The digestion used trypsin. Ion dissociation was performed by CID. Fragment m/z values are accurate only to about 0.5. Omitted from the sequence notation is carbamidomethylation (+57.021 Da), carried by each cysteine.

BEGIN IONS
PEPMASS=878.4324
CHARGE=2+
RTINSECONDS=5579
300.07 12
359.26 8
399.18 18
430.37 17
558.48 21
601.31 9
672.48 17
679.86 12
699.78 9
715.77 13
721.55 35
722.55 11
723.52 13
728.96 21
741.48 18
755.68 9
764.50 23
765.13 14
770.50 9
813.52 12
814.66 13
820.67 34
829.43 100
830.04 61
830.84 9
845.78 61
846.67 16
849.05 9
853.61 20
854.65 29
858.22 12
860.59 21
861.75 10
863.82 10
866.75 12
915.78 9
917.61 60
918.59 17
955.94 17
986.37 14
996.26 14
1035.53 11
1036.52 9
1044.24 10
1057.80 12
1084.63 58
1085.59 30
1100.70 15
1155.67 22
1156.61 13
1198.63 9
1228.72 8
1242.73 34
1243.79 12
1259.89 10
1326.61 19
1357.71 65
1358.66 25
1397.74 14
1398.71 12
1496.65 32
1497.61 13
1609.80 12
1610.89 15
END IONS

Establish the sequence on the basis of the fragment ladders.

From precursor m/z 878.4324 and charge 2+, the neutral mass comes to 1754.850 Da.

In the y series, reading runs from the C-terminus and begins at water plus a proton (19.018):
y 359.26: +340.24 = a gap that this step does not resolve
y 430.37: +71.11 = A
y 558.48: +128.11 = K/Q
y 721.55: +163.07 = Y
y 820.67: +99.12 = V
y 917.61: +96.94 = P
y 1084.63: +167.02 = a gap that this step does not resolve
y 1155.67: +71.04 = A
y 1242.73: +87.06 = S
y 1357.71: +114.98 = D
Delta (MH+ - last y): 398.15 = a gap that this step does not resolve

Series: b; read from: N-terminus; start: a proton (1.007):
b 399.18: +398.17 = a gap that this step does not resolve
b 601.31: +202.13 = a mass that would fit A + M, or D + S, or T + T
b 672.48: +71.17 = A
b 1035.53: +363.05 = a gap that this step does not resolve
b 1198.63: +163.10 = Y
b 1326.61: +127.98 = K/Q
b 1397.74: +71.13 = A
b 1496.65: +98.91 = V
b 1609.80: +113.15 = L/I
From: last b ion; to: whole peptide (MH+ - H2O); difference: 128.05 = K/Q

Sequence with mass gaps: <gap 398.17>DSA<gap 167.02>PVY(K/Q)AVL(K/Q). L stands for leucine or isoleucine, which have the same mass.

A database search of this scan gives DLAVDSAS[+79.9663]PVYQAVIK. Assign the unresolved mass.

398.17 = DLAV (calculated 398.217)
167.02 = S[+79.9663] (calculated 166.998)
The peptide's calculated mass is 1754.849 Da.

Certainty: 0.99
Peaks accounted for: 359.26 (y3), 399.18 (b4), 430.37 (y4), 558.48 (y5), 601.31 (b6), 672.48 (b7), 721.55 (y6), 722.55 (y6 M+1), 728.96 (y13++), 741.48 (b8-H3PO4), 764.50 (y14++), 820.67 (y7), 829.43 (precursor-H3PO4++), 917.61 (y8), 918.59 (y8 M+1), 1035.53 (b10), 1036.52 (b10 M+1), 1057.80 (y10-H3PO4), 1084.63 (y9), 1085.59 (y9 M+1), 1100.70 (b11-H3PO4), 1155.67 (y10), 1156.61 (y10 M+1), 1198.63 (b11), 1228.72 (b12-H3PO4), 1242.73 (y11), 1243.79 (y11 M+1), 1326.61 (b12), 1357.71 (y12), 1358.66 (y12 M+1), 1397.74 (b13), 1496.65 (b14), 1497.61 (b14 M+1), 1609.80 (b15)